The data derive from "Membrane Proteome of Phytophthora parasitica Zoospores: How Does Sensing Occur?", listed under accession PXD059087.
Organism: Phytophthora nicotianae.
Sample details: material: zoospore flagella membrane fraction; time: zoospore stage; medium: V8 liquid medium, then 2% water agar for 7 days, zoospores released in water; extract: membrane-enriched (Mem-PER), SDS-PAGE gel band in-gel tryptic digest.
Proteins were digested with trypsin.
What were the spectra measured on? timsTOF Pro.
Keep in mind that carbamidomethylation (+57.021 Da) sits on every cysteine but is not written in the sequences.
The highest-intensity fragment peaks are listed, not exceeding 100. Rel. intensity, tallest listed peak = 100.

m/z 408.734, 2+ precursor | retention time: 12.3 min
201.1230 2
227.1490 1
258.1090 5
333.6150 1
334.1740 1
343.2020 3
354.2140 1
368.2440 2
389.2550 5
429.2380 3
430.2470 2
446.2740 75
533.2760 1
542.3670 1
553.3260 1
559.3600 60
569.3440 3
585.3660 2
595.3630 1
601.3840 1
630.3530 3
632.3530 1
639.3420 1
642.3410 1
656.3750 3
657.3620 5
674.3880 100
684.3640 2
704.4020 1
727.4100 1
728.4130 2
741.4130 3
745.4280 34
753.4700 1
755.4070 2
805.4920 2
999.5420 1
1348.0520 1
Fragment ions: y3 389.2550; y4 446.2740; y5 559.3600; y6 674.3880; y7 745.4280; b3 258.1090; b7 642.3410; y4-NH3 429.2380; y6-H2O 656.3750; y6-NH3 657.3620; y7-H2O 727.4100; y7-NH3 728.4130
Matches:
* AADIGLTR (confidence 0.99)
Modifications: none
Chemical formula: C34H61N11O12
Monoisotopic mass: 815.4501 Da
Explained intensity: 87%
Bonds covered: 6 of 7
Order not fixed by the main ion series: L6-T7